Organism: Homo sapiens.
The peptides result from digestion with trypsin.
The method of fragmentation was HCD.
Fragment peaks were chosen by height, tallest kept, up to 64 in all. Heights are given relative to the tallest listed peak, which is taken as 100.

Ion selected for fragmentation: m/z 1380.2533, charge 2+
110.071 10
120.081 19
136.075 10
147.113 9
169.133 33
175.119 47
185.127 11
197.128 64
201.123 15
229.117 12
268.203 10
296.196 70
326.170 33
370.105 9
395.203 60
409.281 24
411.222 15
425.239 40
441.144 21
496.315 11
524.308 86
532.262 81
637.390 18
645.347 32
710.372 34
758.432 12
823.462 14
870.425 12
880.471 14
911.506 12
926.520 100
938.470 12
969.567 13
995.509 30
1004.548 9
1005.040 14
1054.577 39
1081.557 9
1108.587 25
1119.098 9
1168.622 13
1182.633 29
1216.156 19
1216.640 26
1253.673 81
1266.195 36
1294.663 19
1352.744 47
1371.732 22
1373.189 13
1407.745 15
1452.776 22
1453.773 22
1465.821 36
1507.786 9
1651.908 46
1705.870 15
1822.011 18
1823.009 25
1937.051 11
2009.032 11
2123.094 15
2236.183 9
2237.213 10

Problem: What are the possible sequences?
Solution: DIPVVIDADGLWLVAQQPALIHGYR
Chance of being right: 99%

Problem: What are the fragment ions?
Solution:
  926.52 y8
  524.31 b5
  532.26 y4
  1253.67 y11
  296.20 internal PVV
  197.13 internal PV
  395.20 y3
  175.12 y1
  1352.74 y12
  1651.91 y14
  425.24 b4
  1054.58 y9
  1465.82 y13
  1266.20 y23^2+
  169.13 internal PV-CO
  326.17 b3
  645.35 y5
  995.51 b10
  1182.63 y10
  1108.59 b11
  1823.01 y16 13C
  409.28 internal IPVV
  1371.73 prec-NH3^2+
  1294.66 b12
  1822.01 y16
  637.39 b6
  2123.09 y19
  201.12 a2
  1407.75 b13
  823.46 b8
  229.12 b2
  938.47 b9
  911.51 y16^2+
  758.43 y6
  185.13 internal AL
  1937.05 y17
  496.32 a5
  110.07 Imm-H
  136.08 Imm-Y
  1004.55 y18^2+
  2236.18 y20

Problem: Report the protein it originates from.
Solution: ATP-dependent (S)-NAD(P)H-hydrate dehydratase (NAXD, Q8IW45), residues 175 to 199.

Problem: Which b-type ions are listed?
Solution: b2, b3, b4, b5, b6, b8, b9, b10, b11, b12 and b13.